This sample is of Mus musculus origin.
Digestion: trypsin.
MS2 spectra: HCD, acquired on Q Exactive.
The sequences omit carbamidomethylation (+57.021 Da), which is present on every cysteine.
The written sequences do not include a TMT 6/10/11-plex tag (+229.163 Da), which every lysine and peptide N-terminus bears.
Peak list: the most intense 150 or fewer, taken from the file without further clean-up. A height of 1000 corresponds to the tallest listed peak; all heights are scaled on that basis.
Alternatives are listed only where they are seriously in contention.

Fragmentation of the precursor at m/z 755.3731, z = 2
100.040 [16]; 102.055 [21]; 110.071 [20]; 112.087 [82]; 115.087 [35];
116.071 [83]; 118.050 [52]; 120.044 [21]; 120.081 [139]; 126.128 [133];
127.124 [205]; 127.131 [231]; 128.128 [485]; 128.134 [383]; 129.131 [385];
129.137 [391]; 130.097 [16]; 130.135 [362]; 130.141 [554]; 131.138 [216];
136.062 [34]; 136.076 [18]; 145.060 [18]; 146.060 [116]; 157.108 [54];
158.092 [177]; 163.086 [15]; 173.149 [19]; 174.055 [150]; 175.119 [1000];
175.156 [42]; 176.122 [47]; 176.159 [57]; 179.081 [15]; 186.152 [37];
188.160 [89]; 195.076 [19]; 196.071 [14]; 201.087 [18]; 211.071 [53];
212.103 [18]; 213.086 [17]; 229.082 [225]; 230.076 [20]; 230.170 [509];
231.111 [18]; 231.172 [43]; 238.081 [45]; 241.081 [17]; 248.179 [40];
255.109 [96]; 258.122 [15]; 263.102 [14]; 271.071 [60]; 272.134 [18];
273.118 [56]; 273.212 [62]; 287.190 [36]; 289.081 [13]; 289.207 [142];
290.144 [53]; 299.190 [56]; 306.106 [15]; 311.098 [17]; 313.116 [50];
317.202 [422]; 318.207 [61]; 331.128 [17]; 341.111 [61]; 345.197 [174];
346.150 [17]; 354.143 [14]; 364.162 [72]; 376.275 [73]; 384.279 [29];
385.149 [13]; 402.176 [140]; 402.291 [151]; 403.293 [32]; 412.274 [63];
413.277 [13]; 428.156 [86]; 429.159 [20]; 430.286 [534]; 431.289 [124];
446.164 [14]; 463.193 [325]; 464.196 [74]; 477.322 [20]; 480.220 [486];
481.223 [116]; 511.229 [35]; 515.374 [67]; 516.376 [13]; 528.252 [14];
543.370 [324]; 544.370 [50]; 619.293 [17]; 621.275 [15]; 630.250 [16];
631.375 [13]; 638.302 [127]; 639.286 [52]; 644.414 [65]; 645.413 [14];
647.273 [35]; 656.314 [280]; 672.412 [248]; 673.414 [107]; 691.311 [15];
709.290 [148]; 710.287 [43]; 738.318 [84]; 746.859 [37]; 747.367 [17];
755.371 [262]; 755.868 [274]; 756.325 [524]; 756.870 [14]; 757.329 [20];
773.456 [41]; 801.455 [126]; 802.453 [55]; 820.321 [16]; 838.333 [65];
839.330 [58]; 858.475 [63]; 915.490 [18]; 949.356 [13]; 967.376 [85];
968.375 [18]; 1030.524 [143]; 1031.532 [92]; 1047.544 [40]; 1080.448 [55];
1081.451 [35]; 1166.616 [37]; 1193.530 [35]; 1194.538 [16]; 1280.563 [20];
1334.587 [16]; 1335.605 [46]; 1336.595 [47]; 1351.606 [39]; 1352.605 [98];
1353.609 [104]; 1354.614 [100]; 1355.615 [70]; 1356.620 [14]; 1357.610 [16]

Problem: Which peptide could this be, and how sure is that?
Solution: SLIEEGGDW(kyn)DR, probable

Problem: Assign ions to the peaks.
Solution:
mz,ion
102.055,Imm-E
112.087,Imm-R-NH3
126.128,tag reporter
127.124,tag reporter
127.131,tag reporter
128.128,tag reporter
128.134,tag reporter
129.131,tag reporter
129.137,tag reporter
130.135,tag reporter
130.141,tag reporter
131.138,tag reporter
157.108,y1-H2O
158.092,y1-NH3
175.119,y1
176.122,y1 13C
230.076,int. GGD
230.170,intact tag
231.172,intact tag 13C
272.134,y2-H2O
273.118,y2-NH3
289.207,a1
290.144,y2
306.106,int. DW(kyn)
317.202,b1
318.207,b1 13C
402.291,a2
403.293,a2 13C
412.274,b2-H2O
413.277,b2-H2O 13C
430.286,b2
431.289,b2 13C
463.193,y3-NH3
464.196,y3-NH3 13C
480.220,y3
481.223,y3 13C
515.374,a3
516.376,a3 13C
543.370,b3
544.370,b3 13C
644.414,a4
645.413,a4 13C
672.412,b4
673.414,b4 13C
709.290,y6
710.287,y6 13C
746.859,precursor-NH3++
747.367,precursor-NH3++ 13C
755.371,precursor++
755.868,precursor++ 13C
773.456,a5
801.455,b5
802.453,b5 13C
820.321,y7-H2O
838.333,y7
839.330,y7 13C
858.475,b6
915.490,b7
949.356,y8-H2O
967.376,y8
968.375,y8 13C
1030.524,b8
1031.532,b8 13C
1080.448,y9
1081.451,y9 13C

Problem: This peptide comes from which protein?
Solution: 26S proteasome non-ATPase regulatory subunit 6 (Psmd6, Q99JI4), residues 166 to 176.

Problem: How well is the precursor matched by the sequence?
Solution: Calculation gives m/z 755.3728, hence an error of +0.4 ppm.